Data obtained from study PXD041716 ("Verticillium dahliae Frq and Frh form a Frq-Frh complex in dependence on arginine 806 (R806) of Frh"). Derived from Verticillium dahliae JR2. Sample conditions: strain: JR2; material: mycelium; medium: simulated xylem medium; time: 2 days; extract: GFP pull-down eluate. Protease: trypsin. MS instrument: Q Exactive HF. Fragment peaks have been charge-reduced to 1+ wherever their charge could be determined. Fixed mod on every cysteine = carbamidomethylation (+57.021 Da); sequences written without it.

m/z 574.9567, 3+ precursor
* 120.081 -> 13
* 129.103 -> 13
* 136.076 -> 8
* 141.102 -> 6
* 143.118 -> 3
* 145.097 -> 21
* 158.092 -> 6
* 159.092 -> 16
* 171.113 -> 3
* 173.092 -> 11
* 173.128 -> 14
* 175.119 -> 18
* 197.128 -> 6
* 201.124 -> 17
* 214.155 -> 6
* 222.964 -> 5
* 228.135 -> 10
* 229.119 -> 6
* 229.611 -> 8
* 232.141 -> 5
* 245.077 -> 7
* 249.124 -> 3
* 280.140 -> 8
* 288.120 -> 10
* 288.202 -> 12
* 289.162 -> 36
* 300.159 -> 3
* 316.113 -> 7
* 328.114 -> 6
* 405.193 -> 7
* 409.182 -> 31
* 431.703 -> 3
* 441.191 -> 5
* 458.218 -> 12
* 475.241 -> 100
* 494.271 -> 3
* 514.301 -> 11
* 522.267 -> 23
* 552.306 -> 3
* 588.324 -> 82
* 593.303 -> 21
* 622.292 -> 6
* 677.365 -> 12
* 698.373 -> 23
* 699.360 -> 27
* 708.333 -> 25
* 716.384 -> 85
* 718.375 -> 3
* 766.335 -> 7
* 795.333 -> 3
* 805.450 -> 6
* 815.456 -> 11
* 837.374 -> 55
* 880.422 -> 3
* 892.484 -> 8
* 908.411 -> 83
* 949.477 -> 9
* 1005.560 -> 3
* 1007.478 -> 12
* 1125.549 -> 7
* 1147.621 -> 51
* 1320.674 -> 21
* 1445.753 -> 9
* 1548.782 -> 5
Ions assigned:
143.12  int AV-CO
158.09  y1-NH3
159.09  Imm-W
171.11  int AV
175.12  y1
228.14  int VQ
229.61  y4-NH3^2
232.14  y2
245.08  int DE
280.14  b3
289.16  y3
316.11  int ADE
409.18  b4
458.22  y4-NH3
475.24  y4
494.27  a5
522.27  b5
588.32  y5
593.30  b6
699.36  y6-NH3
708.33  b7
716.38  y6
815.46  y7
837.37  b8
880.42  a9
908.41  b9
1007.48  b10
Potential peptides: {"AAHEIADEAVQIWGGR": "very high, 99%"}
Formula: C75H115N23O24 | Calculated monoisotopic mass: 1721.8485 Da | Precursor mass error: -0.2 ppm | Intensity explained: 66% | Bond coverage: 13 of 15 | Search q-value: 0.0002 | Order not fixed by the main ion series: A1-H3